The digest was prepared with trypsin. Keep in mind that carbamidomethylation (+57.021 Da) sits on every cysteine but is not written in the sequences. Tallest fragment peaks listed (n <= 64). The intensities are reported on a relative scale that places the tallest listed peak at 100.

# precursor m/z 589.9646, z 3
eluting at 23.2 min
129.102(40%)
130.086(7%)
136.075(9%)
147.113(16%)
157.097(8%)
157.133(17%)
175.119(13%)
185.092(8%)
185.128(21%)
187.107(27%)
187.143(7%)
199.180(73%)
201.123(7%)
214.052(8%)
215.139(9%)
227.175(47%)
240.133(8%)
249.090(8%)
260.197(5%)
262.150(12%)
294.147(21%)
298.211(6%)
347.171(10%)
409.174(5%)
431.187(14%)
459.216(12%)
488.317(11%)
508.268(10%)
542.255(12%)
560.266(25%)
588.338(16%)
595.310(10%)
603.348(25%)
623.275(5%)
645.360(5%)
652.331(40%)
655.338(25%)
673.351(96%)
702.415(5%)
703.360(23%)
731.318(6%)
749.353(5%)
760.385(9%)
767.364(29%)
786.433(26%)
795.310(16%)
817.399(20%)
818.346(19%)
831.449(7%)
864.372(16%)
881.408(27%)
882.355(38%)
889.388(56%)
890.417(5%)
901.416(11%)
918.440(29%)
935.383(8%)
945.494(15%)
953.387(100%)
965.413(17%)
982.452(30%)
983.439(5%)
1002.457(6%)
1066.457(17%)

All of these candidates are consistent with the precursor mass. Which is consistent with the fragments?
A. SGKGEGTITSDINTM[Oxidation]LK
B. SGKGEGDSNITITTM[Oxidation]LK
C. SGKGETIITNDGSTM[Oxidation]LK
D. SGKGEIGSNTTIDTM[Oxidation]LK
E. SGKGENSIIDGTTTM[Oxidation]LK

Choice C, SGKGETIITNDGSTM[Oxidation]LK. Matching the b and y ions to the spectrum gives 5 for A, 4 for B, 12 for C, 4 for D and 4 for E.

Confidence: high
Labelled peaks: 147.113 [y1], 260.197 [y2], 595.310 [y5], 652.331 [y6], 767.364 [y7], 881.408 [y8], 982.452 [y9], 655.338 [y12^2], 459.216 [b5], 560.266 [b6], 673.351 [b7], 786.433 [b8], 129.102 [y1-H2O], 130.086 [y1-NH3], 588.338 [y6-CH4SO], 703.360 [y7-CH4SO], 749.353 [y7-H2O], 817.399 [y8-CH4SO], 864.372 [y8-NH3], 965.413 [y9-NH3], 542.255 [b6-H2O], 645.360 [a7]